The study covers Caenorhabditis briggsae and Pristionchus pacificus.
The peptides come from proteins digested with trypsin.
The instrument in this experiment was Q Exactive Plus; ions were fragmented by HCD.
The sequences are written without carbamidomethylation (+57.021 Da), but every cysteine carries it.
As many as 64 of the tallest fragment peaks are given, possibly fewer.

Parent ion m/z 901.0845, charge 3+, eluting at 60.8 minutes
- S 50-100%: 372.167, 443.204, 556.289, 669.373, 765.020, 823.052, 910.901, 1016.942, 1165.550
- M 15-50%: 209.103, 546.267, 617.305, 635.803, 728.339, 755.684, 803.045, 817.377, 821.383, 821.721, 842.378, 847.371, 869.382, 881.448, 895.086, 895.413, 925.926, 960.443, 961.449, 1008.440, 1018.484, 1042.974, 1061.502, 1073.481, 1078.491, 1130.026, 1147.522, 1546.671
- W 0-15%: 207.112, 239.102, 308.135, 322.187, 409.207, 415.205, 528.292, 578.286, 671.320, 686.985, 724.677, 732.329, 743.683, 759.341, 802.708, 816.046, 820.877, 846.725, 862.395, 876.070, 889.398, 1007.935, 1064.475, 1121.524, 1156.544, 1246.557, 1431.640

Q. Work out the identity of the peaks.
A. a2 = 207.112, int AH = 209.103, y2 = 239.102, int HAI = 322.187, b3 = 372.167, y4 = 409.207, a4 = 415.205, b4 = 443.204, a5 = 528.292, y5 = 546.267, b5 = 556.289, b10++ = 578.286, y6 = 617.305, b11++ = 635.803, b6 = 669.373, b12++ = 671.320, b13++ = 728.339, y7 = 732.329, b15++ = 820.877, b15++ M+1 = 821.383, y23+++ = 823.052, y16++ = 842.378, y24+++ = 846.725, b16-H2O++ = 862.395, b8 = 881.448, precursor-H2O+++ = 895.086, precursor-NH3+++ = 895.413, y17++ = 910.901, y9 = 960.443, y19-H2O++ = 1007.935, y19-NH3++ = 1008.440, y19++ = 1016.942, b19++ = 1042.974, y10 = 1061.502, y20-H2O++ = 1064.475, y20++ = 1073.481, b20++ = 1078.491, y21-NH3++ = 1121.524, y21++ = 1130.026, y22-H2O++ = 1156.544, y22++ = 1165.550, y12 = 1246.557, y14 = 1431.640, y15 = 1546.671

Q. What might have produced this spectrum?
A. YAHAILPDHHDANGQTIDDAHIGYG
Confidence: confident, 99%